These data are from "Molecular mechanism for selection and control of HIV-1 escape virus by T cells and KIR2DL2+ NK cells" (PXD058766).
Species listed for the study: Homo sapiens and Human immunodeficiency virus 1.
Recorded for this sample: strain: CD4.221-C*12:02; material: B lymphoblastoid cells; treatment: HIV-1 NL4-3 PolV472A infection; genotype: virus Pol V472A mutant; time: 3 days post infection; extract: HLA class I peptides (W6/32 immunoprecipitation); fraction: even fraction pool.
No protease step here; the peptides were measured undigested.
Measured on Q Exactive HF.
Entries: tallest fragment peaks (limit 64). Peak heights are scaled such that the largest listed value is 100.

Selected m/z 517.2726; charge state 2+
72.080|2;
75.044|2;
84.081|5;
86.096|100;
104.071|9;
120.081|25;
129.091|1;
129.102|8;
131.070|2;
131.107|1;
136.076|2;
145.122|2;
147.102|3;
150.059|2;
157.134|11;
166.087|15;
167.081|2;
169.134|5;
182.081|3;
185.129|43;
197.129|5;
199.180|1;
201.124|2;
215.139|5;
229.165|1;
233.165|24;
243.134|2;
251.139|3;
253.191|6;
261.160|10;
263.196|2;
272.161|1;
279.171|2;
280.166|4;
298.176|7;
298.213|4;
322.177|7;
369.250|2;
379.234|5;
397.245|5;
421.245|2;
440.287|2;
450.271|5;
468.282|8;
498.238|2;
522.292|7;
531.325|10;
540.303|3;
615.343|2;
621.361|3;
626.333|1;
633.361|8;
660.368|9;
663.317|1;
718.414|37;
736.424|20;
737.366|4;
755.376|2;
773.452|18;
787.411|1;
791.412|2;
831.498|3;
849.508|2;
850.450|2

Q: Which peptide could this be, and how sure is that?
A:
  EIKPPSCLF (99%)

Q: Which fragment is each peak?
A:
  166.09 y1 +F
  279.17 y2 +L
  663.32 y6
  791.41 y7 +K
  243.13 b2 +EI
  468.28 b4 +KP
  755.38 b7 +PSC
  261.16 y2-H2O
  450.27 b4-H2O
  737.37 b7-H2O
  850.45 b8-H2O
  215.14 a2
  440.29 a4
  498.24 internal-PPSCL
  84.08 imm. K-NH3
  86.10 imm. L/I
  120.08 imm. F